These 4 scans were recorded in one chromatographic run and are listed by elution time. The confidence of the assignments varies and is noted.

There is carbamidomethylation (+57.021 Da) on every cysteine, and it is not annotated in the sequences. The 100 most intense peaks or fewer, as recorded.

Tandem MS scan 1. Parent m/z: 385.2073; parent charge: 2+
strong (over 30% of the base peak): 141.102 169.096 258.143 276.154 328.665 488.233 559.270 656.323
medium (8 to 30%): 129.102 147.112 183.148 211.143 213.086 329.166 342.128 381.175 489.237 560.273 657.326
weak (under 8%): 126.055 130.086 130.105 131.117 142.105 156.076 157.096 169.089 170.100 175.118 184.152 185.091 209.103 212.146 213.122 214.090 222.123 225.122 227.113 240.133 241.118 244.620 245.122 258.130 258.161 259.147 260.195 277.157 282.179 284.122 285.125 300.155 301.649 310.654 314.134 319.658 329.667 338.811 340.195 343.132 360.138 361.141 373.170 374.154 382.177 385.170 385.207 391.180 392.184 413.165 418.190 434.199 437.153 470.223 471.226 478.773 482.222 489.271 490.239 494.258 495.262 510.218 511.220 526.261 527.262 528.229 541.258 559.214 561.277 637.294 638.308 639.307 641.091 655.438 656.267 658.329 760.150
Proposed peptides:
1) LPAPDEK [99%]
Annotation:
129.102  y1-H2O
130.086  y1-NH3
130.105  y1-H2O iso1
141.102  internal PA-CO
142.105  internal PA-CO iso1
147.112  y1
169.096  internal PA
170.100  internal PA iso1
183.148  a2
184.152  a2 iso1
185.091  internal PD-CO
211.143  b2
212.146  b2 iso1
213.086  internal PD
214.090  internal PD iso1
244.620  y4²⁺
245.122  y4²⁺ iso1
258.143  y2-H2O
259.147  y2-H2O iso1
276.154  y2
277.157  y2 iso1
282.179  b3
284.122  internal APD
285.125  internal APD iso1
319.658  y6-H2O²⁺
328.665  y6²⁺
329.166  y6²⁺ iso1
329.667  y6²⁺ iso2
342.128  internal PDE
343.132  internal PDE iso1
373.170  y3-H2O
374.154  y3-NH3
381.175  internal PAPD
382.177  internal PAPD iso1
385.207  precursor²⁺
391.180  y3
392.184  y3 iso1
413.165  internal APDE
470.223  y4-H2O
471.226  y4-H2O iso1
488.233  y4
489.237  y4 iso1
490.239  y4 iso2
494.258  b5
495.262  b5 iso1
510.218  internal PAPDE
511.220  internal PAPDE iso1
541.258  y5-H2O
559.270  y5
560.273  y5 iso1
561.277  y5 iso2
638.308  y6-H2O
639.307  y6-H2O iso1
656.323  y6
657.326  y6 iso1
658.329  y6 iso2

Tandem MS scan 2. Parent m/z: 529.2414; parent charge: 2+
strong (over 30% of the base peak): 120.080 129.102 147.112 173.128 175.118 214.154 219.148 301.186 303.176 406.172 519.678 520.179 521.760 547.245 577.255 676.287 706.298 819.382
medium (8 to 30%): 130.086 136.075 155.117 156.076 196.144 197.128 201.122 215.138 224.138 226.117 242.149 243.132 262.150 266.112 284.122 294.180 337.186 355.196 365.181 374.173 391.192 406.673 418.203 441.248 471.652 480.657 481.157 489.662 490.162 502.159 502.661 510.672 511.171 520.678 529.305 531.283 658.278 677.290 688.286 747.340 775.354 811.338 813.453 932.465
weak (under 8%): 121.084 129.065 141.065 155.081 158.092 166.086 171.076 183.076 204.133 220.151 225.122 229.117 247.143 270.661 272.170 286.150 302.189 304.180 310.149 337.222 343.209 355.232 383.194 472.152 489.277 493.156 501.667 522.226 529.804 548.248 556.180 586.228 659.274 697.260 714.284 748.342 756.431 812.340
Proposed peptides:
1) FVPQEM(+15.99)GPH [85%]
Annotation:
120.080  immonium F
121.084  immonium F iso1
156.076  y1
219.148  a2
220.151  a2 iso1
247.143  b2
310.149  y3
374.173  y7-CH4SO²⁺
406.172  y7²⁺
406.673  y7²⁺ iso1
522.226  y5-CH4SO
586.228  y5
697.260  y6-NH3
714.284  y6
747.340  y7-CH4SO
748.342  y7-CH4SO iso1
811.338  y7
812.340  y7 iso1

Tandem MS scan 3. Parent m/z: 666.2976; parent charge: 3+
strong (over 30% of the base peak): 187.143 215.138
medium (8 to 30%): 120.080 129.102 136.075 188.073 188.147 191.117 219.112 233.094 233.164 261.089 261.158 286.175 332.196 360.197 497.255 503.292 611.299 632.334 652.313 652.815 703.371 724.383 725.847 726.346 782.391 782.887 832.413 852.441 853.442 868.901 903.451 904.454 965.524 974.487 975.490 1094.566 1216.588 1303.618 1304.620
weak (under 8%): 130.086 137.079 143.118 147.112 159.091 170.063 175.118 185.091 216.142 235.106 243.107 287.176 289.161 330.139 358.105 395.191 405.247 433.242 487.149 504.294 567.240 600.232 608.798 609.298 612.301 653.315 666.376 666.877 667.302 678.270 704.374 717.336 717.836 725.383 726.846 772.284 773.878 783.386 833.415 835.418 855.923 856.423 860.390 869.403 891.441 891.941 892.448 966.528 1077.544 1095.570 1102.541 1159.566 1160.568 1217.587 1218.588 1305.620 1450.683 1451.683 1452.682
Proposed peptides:
1) MEGDLN(-17.03)EMEIQLNHANR [70%]
Annotation:
175.118  y1
233.094  a2
261.089  b2
289.161  y2
358.105  internal N(-17.03)EM
360.197  y3
487.149  internal N(-17.03)EME
497.255  y4
611.299  y5
612.301  y5 iso1
717.336  y12-H2O²⁺
717.836  y12-H2O²⁺ iso1
724.383  y6
725.383  y6 iso1
772.284  b7
773.878  y13-H2O²⁺
835.418  y7-NH3
852.441  y7
853.442  y7 iso1
860.390  y15-NH3²⁺
868.901  y15²⁺
869.403  y15²⁺ iso1
965.524  y8
966.528  y8 iso1
1077.544  y9-NH3
1094.566  y9
1095.570  y9 iso1

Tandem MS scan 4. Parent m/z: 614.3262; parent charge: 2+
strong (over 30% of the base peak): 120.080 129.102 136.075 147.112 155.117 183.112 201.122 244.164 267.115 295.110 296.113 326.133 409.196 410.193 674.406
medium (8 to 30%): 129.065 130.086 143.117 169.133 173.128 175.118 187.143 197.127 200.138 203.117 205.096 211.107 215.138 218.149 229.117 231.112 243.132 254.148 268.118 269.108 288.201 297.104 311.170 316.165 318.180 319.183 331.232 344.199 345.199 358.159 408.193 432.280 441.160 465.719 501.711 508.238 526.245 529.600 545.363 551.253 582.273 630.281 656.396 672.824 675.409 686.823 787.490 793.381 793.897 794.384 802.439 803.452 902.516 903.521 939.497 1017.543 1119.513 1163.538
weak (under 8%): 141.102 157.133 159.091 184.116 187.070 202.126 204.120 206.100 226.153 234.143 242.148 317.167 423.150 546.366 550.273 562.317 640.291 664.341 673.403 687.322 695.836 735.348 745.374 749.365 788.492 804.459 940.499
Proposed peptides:
1) D(-18.01)IDDLELTLAK [80%]
2) DID(-18.01)DLELTLAK [10%]
Annotation, taking the likeliest candidate:
129.102  y1-H2O
130.086  y1-NH3
147.112  y1
183.112  a2
184.116  a2 iso1
200.138  y2-H2O
201.122  y2-NH3
202.126  y2-NH3 iso1
211.107  b2
218.149  y2
326.133  b3
331.232  y3
358.159  internal DLE
423.150  b4-H2O
432.280  y4
441.160  b4
545.363  y5
546.366  y5 iso1
656.396  y6-H2O
674.406  y6
675.409  y6 iso1
787.490  y7
788.492  y7 iso1
902.516  y8
903.521  y8 iso1
1017.543  y9

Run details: Sample origin: Mus musculus. The study examines how pancreatic cancer-induced cachexia changes the active kinome of skeletal muscle. Mice received orthotopic pancreatic cancer cells or a sham surgery. Quadriceps muscle was collected when tumour-bearing mice showed cachexia and was profiled by kinase inhibitor bead enrichment and LC-MS/MS. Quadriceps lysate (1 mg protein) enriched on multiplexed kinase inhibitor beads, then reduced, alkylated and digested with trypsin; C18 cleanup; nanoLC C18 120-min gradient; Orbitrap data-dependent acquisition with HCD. Sample conditions: strain: C57BL/6J; material: quadriceps muscle; extract: multiplexed kinase inhibitor bead enrichment. Proteins were subjected to digestion with trypsin. How were the spectra acquired? On Q Exactive HF, using HCD.